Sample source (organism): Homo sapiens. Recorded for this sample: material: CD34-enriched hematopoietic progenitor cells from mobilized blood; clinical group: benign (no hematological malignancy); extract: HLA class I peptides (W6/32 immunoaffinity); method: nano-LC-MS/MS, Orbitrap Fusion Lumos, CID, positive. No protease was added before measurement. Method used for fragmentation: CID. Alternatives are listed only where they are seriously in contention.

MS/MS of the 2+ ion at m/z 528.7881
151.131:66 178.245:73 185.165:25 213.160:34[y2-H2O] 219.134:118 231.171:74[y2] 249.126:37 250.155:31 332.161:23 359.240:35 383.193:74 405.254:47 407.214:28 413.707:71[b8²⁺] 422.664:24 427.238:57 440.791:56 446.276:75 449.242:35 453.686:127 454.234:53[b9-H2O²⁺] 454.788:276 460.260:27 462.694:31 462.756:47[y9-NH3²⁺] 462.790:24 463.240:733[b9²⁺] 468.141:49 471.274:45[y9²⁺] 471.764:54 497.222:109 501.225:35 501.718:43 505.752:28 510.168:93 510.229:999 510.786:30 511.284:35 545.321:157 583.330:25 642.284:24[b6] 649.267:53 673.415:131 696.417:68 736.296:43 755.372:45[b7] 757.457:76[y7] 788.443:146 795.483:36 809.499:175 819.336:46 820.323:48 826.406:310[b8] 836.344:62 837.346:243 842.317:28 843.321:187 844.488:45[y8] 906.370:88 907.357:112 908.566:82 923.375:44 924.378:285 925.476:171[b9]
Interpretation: DPSGERLAVL (prob. 99%)
Modified residues: none
Monoisotopic mass: 1055.5611 Da
Error: +0.5 ppm
Backbone bonds with an ion: 7 of 9
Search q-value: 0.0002
Protein: Aladin (AAAS, Q9NRG9)
Measured neutral mass: 1055.562 Da
Likely interfering peptide: GPLDKWRAL, charge 2, m/z 528.30; its peaks: y3 359.240, b4 383.193, b5 511.284, y4 545.321, y5 673.415, y6 788.443